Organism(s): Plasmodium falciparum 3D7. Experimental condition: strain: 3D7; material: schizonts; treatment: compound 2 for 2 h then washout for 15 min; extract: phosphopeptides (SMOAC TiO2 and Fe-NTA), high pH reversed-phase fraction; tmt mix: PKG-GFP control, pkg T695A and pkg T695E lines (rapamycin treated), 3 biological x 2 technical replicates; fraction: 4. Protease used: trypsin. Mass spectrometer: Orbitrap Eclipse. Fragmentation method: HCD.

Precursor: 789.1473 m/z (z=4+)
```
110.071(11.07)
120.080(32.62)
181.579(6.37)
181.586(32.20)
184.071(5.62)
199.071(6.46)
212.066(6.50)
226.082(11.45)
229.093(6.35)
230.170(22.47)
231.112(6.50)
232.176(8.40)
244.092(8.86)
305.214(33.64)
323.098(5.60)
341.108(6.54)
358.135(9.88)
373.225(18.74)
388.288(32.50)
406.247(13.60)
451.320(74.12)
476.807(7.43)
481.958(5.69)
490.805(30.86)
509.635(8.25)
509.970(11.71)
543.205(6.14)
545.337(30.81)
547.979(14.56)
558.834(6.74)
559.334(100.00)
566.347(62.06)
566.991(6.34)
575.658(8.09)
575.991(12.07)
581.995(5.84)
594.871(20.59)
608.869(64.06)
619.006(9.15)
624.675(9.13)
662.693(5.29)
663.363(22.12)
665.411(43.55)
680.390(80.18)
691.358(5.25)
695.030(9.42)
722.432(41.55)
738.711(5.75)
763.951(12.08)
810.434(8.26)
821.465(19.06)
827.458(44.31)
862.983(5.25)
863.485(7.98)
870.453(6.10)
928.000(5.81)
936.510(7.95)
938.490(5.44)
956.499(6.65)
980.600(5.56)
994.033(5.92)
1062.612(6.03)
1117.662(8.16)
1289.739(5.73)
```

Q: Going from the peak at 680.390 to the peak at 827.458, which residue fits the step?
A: Peak-to-peak difference 147.068; matches phenylalanine (F), residue mass 147.068.

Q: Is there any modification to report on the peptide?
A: Yep: a TMTpro tag on the N-terminus, a TMTpro tag on K1, phosphorylation on T8 and a TMTpro tag on K18.

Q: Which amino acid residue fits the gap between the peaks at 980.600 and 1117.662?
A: For a gap of 137.062, the match is histidine (H), with residue mass 137.059.

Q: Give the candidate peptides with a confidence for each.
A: (+304.21)-K(+304.21)NEHVLNT(+79.97)DTENNEFNDK(+304.21) - 99%

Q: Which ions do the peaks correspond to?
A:
  110.071 imm(H)
  120.080 imm(F)
  226.082 internal-NE-H2O
  229.093 internal-NN
  244.092 internal-NE
  305.214 cleaved tag
  358.135 internal-ENN
  373.225 b4³⁺
  406.247 b5³⁺
  451.320 y1
  481.958 b7³⁺
  490.805 b3²⁺
  559.334 b4²⁺
  566.347 y2
  608.869 b5²⁺
  663.363 y3-NH3
  665.411 b6²⁺
  680.390 y3
  722.432 b7²⁺
  763.951 b8-H3PO4²⁺
  810.434 y4-NH3
  821.465 b9-H3PO4²⁺
  827.458 y4
  870.453 b9²⁺
  936.510 b11-H3PO4²⁺
  938.490 y5-H2O
  956.499 y5
  980.600 b3
  1117.662 b4

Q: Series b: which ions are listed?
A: b3, b4, b5, b6, b7 and b9.

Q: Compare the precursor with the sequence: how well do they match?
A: +0.1 ppm, based on a calculated m/z of 789.1472.

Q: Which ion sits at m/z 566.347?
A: It is y2 at m/z 566.347: the last 2 residues (DK), charge 1+.

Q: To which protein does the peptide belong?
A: KHDC4/BBP-like KH-domain type I domain-containing protein (PF3D7_0510100, Q8I403), residues 1209 to 1226.